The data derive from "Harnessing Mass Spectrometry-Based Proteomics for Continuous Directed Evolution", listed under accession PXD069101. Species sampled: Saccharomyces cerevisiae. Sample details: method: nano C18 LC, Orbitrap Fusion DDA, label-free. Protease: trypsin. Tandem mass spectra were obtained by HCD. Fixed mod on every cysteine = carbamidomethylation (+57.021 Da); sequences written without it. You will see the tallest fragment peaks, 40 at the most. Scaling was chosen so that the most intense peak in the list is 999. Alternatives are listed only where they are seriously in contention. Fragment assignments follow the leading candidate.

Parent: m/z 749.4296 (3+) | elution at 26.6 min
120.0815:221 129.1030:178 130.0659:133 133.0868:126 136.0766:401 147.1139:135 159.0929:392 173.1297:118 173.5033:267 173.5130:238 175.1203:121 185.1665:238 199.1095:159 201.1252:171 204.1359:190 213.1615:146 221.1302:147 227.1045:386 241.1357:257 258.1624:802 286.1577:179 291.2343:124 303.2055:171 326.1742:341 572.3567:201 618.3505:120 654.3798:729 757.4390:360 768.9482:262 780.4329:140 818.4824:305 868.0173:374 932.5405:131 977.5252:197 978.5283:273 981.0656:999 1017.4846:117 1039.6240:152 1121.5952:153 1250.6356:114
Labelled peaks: 129.1030 y1-H2O | 147.1139 y1 | 159.0929 immonium W | 204.1359 y2 | 258.1624 a2 | 286.1577 b2 | 303.2055 y3 | 326.1742 int VPE | 654.3798 y19^3+ | 768.9482 y15^2+ | 818.4824 y16^2+ | 868.0173 y17^2+ | 932.5405 y18^2+ | 981.0656 y19^2+
Candidate: WVPEVVEEIGSRPPGVLVVGK, probability 90%
Mods: none
Formula: C104H168N26O29
Theoretical neutral mass: 2245.2471 Da
Intensity explained: 51%
From protein: Uroporphyrinogen-III C-methyltransferase (MET1, P36150)
Location: 534-554
Organism: Saccharomyces cerevisiae
Residues the ladder does not order: W1-V2, E7-V18